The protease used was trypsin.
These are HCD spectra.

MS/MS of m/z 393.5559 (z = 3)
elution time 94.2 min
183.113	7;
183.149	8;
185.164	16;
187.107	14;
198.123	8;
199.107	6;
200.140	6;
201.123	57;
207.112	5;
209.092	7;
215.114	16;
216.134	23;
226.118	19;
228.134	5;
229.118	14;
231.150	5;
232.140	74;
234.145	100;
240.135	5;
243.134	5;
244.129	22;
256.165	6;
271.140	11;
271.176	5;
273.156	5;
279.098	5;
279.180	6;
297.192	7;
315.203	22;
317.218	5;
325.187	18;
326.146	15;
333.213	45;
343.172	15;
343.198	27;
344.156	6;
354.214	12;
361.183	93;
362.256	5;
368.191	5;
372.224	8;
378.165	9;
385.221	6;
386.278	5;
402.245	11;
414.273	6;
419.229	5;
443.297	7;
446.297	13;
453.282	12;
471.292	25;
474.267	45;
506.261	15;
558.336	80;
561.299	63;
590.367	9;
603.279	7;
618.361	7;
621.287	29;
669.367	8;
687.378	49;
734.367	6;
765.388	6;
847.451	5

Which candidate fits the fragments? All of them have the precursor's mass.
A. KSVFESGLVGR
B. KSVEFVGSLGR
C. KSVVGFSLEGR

KSVVGFSLEGR, listed as C.

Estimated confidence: secure
Marked peaks: y(3) = 361.18 | y(2) = 232.14 | y(5) = 561.30 | internal-SL = 201.12 | b(7)-H2O = 687.38 | y(4) = 474.27 | internal-SVVG = 343.20 | b(5) = 471.29 | b(2) = 216.13 | b(3) = 315.20 | y(2)-NH3 = 215.11 | y(3)-H2O = 343.17 | internal-SV = 187.11 | b(5)-H2O = 453.28 | a(6) = 590.37 | b(2)-H2O = 198.12 | internal-SL-H2O = 183.11 | b(3)-H2O = 297.19 | b(6) = 618.36 | a(5) = 443.30 | internal-VVG = 256.17 | y(3)-NH3 = 344.16 | b(4) = 414.27 | y(7) = 765.39 | b(2)-NH3 = 199.11 | internal-LE = 243.13 | a(4) = 386.28